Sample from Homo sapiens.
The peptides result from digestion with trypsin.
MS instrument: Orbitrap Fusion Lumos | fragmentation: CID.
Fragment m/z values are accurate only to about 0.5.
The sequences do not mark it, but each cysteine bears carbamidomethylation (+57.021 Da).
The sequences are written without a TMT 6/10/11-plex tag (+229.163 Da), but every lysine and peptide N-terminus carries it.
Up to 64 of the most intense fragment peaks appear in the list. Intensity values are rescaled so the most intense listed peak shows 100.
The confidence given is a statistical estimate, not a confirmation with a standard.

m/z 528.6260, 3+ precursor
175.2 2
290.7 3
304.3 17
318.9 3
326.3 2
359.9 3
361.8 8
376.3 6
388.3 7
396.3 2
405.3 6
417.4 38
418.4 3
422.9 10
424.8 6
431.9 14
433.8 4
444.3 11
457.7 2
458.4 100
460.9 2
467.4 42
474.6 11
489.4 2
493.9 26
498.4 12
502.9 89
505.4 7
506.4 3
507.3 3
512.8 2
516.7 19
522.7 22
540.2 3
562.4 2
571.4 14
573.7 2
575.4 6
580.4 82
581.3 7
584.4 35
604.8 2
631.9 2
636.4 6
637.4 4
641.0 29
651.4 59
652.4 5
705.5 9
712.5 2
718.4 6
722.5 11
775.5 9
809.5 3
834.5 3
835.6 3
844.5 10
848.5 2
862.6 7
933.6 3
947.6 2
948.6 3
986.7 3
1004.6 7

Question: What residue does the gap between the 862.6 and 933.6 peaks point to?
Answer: Gap 71.0: alanine (A), residue mass 71.0.

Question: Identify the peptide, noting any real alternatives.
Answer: LIDFGSAAYLER
P(correct): 99%

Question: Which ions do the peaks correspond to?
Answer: b(7)-H2O++ 458.4; b(8)++ 502.9; y(4) 580.4; y(5) 651.4; b(7)++ 467.4; y(3) 417.4; b(9)++ 584.4; b(10)++ 641.0; b(8)-H2O++ 493.9; p-H2O+++ 522.7; y(2) 304.3; b(6)++ 431.9; b(3) 571.4; y(9)-H2O++ 498.4; y(6) 722.5; b(6)-H2O 844.5; b(6)-H2O++ 422.9; b(5) 775.5; b(11)++ 705.5; y(6)++ 361.8; b(8) 1004.6; b(6) 862.6; y(4) M+1 581.3; y(7)++ 405.3; b(9)-H2O++ 575.4; b(4) 718.4; y(8)-H2O++ 424.8; y(5) M+1 652.4; y(8)++ 433.8; b(7) 933.6; y(4)++ 290.7; y(7) 809.5; b(8)-H2O 986.7; y(9)++ 507.3; y(3) M+1 418.4; y(4)-H2O 562.4; y(1) 175.2; y(8)-H2O 848.5

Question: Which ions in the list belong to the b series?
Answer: b3, b4, b5, b6, b7, b8, b9, b10 and b11.

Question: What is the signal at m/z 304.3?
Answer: m/z 304.3 is labelled y(2), which refers to the last 2 residues (ER), charge 1+.

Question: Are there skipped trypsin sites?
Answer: Zero.